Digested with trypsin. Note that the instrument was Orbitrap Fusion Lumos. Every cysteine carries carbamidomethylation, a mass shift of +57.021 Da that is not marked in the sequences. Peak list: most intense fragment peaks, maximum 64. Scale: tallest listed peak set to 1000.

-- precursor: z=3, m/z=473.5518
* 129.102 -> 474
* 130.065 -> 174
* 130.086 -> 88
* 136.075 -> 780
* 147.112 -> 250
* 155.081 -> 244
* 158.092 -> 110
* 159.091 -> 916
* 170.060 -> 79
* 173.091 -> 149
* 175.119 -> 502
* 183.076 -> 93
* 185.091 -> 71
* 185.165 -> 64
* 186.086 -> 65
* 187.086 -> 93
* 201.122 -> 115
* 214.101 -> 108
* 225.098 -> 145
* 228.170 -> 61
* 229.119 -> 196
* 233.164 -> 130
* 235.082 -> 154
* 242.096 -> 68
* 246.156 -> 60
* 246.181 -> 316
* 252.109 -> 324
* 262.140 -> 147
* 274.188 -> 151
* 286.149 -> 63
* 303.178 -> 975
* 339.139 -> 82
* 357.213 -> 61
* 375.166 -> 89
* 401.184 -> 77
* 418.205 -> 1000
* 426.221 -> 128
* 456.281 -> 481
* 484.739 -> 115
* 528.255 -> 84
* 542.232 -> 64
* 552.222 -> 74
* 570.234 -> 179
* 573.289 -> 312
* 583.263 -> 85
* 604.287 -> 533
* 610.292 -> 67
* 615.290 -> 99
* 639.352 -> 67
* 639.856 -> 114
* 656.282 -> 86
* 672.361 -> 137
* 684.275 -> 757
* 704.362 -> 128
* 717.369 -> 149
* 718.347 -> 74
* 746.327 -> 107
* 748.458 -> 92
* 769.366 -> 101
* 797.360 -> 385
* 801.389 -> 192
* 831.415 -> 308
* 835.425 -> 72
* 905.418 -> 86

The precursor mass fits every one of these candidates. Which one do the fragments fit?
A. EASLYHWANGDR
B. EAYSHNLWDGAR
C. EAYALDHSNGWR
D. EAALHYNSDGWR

Candidate B, EAYSHNLWDGAR.

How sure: near certain, 99%
Assigned peaks: 175.12 is y1 | 246.16 is y2 | 303.18 is y3 | 418.21 is y4 | 604.29 is y5 | 717.37 is y6 | 831.42 is y7 | 484.74 is y8++ | 528.26 is y9++ | 158.09 is y1-NH3 | 286.15 is y3-NH3 | 183.08 is b2-H2O | 570.23 is b5-H2O | 684.28 is b6-H2O | 797.36 is b7-H2O | 173.09 is a2 | 225.10 is int SH | 339.14 is int SHN | 136.08 is immonium Y | 159.09 is immonium W
Probably mixed in: NHPSFYVFNHR (3+), giving 252.11 is b2 | 426.22 is y3 | 573.29 is y4 | 583.26 is b5 | 672.36 is y5 | 746.33 is b6 | 835.43 is y6